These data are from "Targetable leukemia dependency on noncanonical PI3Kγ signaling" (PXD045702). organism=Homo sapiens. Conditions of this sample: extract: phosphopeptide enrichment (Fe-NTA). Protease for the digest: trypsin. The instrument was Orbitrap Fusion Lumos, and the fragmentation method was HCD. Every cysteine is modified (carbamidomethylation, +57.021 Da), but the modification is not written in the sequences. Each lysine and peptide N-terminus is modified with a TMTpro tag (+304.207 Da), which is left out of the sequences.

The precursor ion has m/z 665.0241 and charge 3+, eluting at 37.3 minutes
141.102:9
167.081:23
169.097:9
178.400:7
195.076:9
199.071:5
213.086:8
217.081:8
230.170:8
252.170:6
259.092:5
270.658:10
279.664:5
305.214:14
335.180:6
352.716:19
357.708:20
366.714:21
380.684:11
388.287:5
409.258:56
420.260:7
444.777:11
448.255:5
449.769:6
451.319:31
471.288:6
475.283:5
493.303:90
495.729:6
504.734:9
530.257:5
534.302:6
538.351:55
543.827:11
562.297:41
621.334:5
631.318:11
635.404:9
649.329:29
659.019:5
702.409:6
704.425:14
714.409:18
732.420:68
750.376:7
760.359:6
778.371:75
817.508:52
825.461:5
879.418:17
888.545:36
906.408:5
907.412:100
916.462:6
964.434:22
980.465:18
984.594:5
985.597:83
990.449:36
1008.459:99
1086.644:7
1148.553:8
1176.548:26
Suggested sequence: PCSEETPAIS[Dehydrated]PSK
Assignment confidence: fairly confident
Runners-up: none close
Mods: dehydration on S10 | Formula: C74[13C]14H143N17[15N]4O28S | Monoisotopic mass: 1992.0483 Da | Intensity explained: 78% | Bond coverage: 11 of 12 | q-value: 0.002 | Taxon: Homo sapiens | Neutral mass: 1992.050 Da | Order not fixed by the main ion series: P1-C2
Identified fragments: int. PA-28 141.10, int. S[Dehydrated]P 167.08, int. PA 169.10, int. SE-18 199.07, int. SE 217.08, int. EE 259.09, whole tag 305.21, y4(2+) 352.72, y5(2+) 409.26, y6(2+) 444.78, int. PAIS[Dehydrated]P 448.26, y1 451.32, y7(2+) 493.30, a2 534.30, y2 538.35, y8(2+) 543.83, b2 562.30, a3 621.33, b3-18 631.32, y3 635.40, b3 649.33, parent-18(3+) 659.02, y4 704.43, a4 750.38, b4-18 760.36, b4 778.37, y5 817.51, a5 879.42, y6 888.55, b5 907.41, a6 980.47, y7 985.60, b6-18 990.45, b6 1008.46, y8 1086.64, a8 1148.55, b8 1176.55